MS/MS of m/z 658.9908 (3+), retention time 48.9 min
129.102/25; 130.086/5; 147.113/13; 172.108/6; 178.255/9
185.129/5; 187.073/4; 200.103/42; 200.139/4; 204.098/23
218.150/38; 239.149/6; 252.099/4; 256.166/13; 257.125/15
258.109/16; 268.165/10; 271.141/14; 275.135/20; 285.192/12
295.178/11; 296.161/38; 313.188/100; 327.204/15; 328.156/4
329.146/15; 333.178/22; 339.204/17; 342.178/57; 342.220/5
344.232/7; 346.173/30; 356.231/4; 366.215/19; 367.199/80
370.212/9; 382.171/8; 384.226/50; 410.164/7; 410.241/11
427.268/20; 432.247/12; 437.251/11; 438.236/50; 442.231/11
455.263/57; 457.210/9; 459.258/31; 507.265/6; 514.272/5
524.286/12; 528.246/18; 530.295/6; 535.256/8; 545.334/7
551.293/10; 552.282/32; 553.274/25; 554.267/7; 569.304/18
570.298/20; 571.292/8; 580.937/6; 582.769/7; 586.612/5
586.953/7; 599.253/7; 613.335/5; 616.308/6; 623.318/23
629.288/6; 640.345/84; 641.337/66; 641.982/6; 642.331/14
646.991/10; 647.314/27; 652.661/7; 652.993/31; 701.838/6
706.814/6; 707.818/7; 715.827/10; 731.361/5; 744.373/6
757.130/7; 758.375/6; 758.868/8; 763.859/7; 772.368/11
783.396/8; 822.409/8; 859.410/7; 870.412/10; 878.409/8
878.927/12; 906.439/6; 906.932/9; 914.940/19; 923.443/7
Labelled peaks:
ion	m/z
y1	147.11
y2	218.15
y3	333.18
y4	432.25
y5	545.33
y9(2+)	553.27
y12(2+)	731.36
b4	514.27
b5	629.29
b11(2+)	715.83
b12(2+)	772.37
b15(2+)	914.94
y1-18	129.10
y1-17	130.09
y2-18	200.14
b2-18	239.15
b11-18(2+)	706.81
b12-17(2+)	763.86
b14-18(2+)	870.41
b15-17(2+)	906.44
p-18(3+)	652.99
Candidate peptides:
1) KQEQDQIRNEHIVDAK plus an aluminium ion in place of three protons (+23.958 Da), site not determined (confidence 40%)

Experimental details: Experimental condition: organism: Saccharomyces cerevisiae. The sample was digested using trypsin. Precursors were fragmented using HCD.